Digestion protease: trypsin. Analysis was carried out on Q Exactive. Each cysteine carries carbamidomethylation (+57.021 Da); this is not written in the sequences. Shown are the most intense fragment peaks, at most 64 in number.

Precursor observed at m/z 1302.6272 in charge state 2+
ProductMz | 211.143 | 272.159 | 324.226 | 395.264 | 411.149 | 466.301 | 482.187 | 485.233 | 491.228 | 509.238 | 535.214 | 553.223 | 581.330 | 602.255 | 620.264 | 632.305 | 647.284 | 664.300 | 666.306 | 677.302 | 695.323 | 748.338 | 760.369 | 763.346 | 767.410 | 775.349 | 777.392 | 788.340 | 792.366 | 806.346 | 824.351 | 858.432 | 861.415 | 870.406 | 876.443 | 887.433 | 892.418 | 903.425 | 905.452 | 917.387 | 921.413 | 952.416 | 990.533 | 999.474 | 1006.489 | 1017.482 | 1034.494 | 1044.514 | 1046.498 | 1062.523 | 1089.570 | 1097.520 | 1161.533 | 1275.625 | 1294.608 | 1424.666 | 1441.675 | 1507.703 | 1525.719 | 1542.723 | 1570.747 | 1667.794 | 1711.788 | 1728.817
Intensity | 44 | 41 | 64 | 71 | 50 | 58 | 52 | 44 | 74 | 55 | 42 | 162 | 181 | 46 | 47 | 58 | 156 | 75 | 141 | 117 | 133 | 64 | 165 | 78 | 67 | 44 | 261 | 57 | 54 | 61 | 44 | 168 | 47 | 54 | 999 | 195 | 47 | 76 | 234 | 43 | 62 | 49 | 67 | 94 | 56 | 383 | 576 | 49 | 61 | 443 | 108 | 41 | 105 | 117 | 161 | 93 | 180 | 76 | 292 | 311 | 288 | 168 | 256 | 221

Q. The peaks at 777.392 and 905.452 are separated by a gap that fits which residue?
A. Peak-to-peak difference 128.060; matches glutamine (Q), residue mass 128.059.

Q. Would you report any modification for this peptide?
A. No.

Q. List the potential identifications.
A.
- SALMFNLQEPYFTWPLIAADGGY | 0.99

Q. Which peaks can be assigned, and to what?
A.
411.149,y4
482.187,y5 +A
553.223,y6 +A
666.306,y7 +I
876.443,y9 +PL
1062.523,y10 +W
1570.747,y14
272.159,b3 +SAL
777.392,b7
905.452,b8 +Q
1034.494,b9 +E
1294.608,b11 +PY
1441.675,b12 +F
1542.723,b13 +T
535.214,y6-H2O
858.432,y9-H2O
1044.514,y10-H2O
647.284,b6-NH3
760.369,b7-NH3
887.433,b8-H2O
1711.788,b14-NH3
211.143,internal PL
324.226,internal PLI
395.264,internal PLIA
466.301,internal PLIAA
485.233,internal NLQE
509.238,internal PYFT
581.330,internal PLIAAD
792.366,internal PYFTWP

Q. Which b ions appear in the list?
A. b3, b7, b8, b9, b11, b12 and b13.

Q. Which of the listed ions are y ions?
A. y4, y5, y6, y7, y9, y10 and y14.

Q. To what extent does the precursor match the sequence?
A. Theoretical m/z 1302.6276; mass error -0.3 ppm.